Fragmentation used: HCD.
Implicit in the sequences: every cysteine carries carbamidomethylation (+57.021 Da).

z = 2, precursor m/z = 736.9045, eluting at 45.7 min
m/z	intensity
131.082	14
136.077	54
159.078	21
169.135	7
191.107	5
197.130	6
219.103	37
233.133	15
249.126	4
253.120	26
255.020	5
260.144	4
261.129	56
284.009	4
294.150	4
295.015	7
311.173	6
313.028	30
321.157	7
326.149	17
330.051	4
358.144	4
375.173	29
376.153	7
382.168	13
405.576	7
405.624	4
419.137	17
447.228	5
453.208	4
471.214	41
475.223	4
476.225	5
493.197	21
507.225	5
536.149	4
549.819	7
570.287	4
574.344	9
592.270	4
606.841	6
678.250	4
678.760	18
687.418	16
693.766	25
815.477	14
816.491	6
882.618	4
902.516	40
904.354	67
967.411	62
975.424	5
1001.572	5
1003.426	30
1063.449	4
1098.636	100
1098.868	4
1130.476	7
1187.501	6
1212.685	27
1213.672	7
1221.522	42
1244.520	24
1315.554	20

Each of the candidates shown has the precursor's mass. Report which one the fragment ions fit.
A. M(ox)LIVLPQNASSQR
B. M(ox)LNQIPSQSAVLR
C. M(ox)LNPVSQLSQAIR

C

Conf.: firm
Peak identities:
mz,ion
197.130,b2-64
233.133,a2
261.129,b2
311.173,b3-64
358.144,b3-17
375.173,b3
549.819,y10^2+
574.344,y5
606.841,y11^2+
687.418,y6
815.477,y7
902.516,y8
1001.572,y9
1098.636,y10
1212.685,y11